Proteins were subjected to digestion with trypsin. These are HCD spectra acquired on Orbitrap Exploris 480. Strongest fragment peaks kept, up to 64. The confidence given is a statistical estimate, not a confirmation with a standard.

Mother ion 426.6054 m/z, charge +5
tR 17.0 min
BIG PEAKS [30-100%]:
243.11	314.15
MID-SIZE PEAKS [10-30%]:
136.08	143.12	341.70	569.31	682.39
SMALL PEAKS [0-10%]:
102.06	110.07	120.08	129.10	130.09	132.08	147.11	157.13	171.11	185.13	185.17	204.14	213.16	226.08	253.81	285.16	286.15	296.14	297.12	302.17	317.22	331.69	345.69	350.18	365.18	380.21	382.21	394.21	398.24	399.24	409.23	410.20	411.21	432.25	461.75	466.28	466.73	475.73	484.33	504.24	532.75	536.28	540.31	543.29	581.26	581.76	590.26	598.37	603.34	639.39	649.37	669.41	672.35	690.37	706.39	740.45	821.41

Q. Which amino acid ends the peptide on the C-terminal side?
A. Lysine [K].

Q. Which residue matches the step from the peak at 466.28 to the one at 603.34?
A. Gap 137.06: histidine (H), residue mass 137.06.

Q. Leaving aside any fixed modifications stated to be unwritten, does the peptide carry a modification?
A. Modifications to report: none.

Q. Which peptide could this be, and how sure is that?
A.
1. FGIRESPYDGGEMSHYRK (99%)

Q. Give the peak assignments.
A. 102.06 is imm(E); 110.07 is imm(H); 120.08 is imm(F); 129.10 is y1-H2O+; 130.09 is y1-NH3+; 136.08 is imm(Y); 147.11 is y1+; 302.17 is y4++; 345.69 is b6++; 394.21 is b7++; 411.21 is y6++; 466.28 is y3+; 504.24 is y8++; 532.75 is y9++; 581.76 is b11-NH3++; 590.26 is y10++; 603.34 is y4+; 672.35 is b6-H2O+; 821.41 is y6+
Probably mixed in: LAANPLVR [z=2] - 185.13 is b2+; 484.33 is y4+; 598.37 is y5+; 669.41 is y6+; 740.45 is y7+